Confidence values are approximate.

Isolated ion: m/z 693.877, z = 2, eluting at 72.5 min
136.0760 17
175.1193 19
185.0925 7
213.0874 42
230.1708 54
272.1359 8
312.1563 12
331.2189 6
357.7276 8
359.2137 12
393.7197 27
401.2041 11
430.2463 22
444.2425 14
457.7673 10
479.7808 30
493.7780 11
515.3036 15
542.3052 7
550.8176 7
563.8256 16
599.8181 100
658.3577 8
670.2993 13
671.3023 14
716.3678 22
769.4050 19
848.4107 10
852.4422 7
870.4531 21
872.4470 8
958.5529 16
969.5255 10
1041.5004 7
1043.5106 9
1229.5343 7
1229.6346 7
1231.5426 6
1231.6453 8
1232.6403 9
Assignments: 230.1708 tag ion, 312.1563 int. VPD, 393.7197 b5^2, 401.2041 y4, 444.2425 b6^2, 493.7780 b7^2, 515.3036 b3, 542.3052 b8^2, 599.8181 b9^2, 769.4050 b5-NH3, 870.4531 b6-NH3, 872.4470 y8, 969.5255 b7-NH3
Rank 1: [TMT6plex]-GIDRDTVPDVA (prob. 99%)
Modifications: a TMT 6/10/11-plex tag on the N-terminus | Elemental formula: C56[13C]4H100N15[15N]O21 | Calculated mass: 1385.7353 Da | Bond coverage: 6 of 10 | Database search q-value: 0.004 | Source protein: ADP-ribosylation factor guanine nucleotide-exchange factor SEC7 (SEC7, P11075) | Residues: 1200-1210 | Specificity: one end was not made by the enzyme | Residues whose order the peaks leave open: G1-D3, R4-D5, V10-A11

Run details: Sample: Saccharomyces cerevisiae. The protease here was trypsin. Mass spectrometer: Q Exactive.